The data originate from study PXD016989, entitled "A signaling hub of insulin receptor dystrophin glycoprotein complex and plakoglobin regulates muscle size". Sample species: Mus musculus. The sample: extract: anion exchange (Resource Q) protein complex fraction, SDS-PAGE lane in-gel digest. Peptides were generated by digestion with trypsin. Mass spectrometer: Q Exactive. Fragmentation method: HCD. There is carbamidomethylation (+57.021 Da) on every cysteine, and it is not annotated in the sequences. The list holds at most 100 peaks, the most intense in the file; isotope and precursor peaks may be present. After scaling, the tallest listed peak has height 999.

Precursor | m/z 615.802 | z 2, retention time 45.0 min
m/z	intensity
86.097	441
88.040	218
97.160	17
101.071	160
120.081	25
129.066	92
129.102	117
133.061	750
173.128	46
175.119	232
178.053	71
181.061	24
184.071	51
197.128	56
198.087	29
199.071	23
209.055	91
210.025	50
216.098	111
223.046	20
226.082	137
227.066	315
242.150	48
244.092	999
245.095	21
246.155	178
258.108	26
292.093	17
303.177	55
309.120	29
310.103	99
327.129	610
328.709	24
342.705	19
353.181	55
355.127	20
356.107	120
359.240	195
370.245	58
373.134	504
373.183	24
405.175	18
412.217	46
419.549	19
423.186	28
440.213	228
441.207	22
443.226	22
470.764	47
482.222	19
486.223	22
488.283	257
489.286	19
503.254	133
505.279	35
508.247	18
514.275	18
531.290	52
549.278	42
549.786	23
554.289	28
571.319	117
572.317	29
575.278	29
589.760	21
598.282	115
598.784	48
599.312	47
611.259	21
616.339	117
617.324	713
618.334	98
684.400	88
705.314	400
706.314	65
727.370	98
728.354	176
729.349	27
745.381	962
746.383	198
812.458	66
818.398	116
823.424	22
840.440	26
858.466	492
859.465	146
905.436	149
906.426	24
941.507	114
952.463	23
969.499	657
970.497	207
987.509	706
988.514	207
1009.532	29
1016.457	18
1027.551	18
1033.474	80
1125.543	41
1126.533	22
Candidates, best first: {"DQT(+27.99)LQEELAR": "highly likely, 90%"}
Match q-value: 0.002
Taxon: Mus musculus
Neutral mass: 1229.589 Da
Stretches of unproven order: D1-Q2, Q5-E6
Annotation: 86.097 -> Imm-L/I, 88.040 -> a1, 101.071 -> Imm-Q, 175.119 -> y1, 216.098 -> a2, 226.082 -> b2-H2O, 227.066 -> b2-NH3, 242.150 -> internal LQ, 244.092 -> b2, 245.095 -> b2 iso1, 246.155 -> y2, 258.108 -> internal QT(+27.99), 355.127 -> b3-H2O, 356.107 -> b3-NH3, 359.240 -> y3, 373.134 -> b3, 486.223 -> b4, 488.283 -> y4, 489.286 -> y4 iso1, 549.278 -> y9-H2O 2+, 599.312 -> y5-H2O, 727.370 -> y6-H2O, 728.354 -> y6-NH3, 745.381 -> y6, 746.383 -> y6 iso1, 858.466 -> y7, 859.465 -> y7 iso1, 969.499 -> y8-H2O, 970.497 -> y8-H2O iso1, 987.509 -> y8, 988.514 -> y8 iso1